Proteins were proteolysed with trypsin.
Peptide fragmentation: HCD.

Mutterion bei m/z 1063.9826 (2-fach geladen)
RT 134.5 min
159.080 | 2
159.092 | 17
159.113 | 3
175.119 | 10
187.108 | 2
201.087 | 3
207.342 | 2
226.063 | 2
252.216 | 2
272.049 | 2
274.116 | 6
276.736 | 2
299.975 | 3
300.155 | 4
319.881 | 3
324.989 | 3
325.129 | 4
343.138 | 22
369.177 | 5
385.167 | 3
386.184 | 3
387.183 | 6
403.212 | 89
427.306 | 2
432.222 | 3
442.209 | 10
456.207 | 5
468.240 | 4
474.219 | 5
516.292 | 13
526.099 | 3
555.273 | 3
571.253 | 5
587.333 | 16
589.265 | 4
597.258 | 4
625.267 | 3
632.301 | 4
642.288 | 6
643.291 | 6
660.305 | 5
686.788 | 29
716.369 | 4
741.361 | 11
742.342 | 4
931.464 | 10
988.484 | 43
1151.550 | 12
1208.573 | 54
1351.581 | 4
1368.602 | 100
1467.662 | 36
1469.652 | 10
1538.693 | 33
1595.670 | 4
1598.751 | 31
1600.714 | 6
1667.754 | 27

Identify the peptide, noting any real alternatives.
1) WSSVEAVC[Carbamidomethyl]GYGSQEALPMR, probability 99%

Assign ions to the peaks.
159.092 (immonium W), 159.113 (int. SV-CO), 175.119 (y1), 187.108 (int. SV), 201.087 (int. EA), 274.116 (b2), 300.155 (int. VEA), 343.138 (b3-H2O), 386.184 (y3-NH3), 403.212 (y3), 442.209 (b4-H2O), 516.292 (y4), 571.253 (b5-H2O), 587.333 (y5), 589.265 (b5), 632.301 (a6), 642.288 (b6-H2O), 660.305 (b6), 716.369 (y6), 741.361 (b7-H2O), 931.464 (y8), 988.484 (y9), 1151.550 (y10), 1208.573 (y11), 1351.581 (y12-NH3), 1368.602 (y12), 1467.662 (y13), 1538.693 (y14), 1667.754 (y15)

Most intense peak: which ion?
The signal at m/z 1368.602 corresponds to y12, namely the last 12 residues (CGYGSQEALPMR), charge 1+.

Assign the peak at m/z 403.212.
At m/z 403.212: y3, corresponding to the last 3 residues (PMR), charge 1+.

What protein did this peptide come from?
TAF6-like RNA polymerase II p300/CBP-associated factor-associated factor 65 kDa subunit 6L (TAF6L, Q9Y6J9), residues 74 to 92.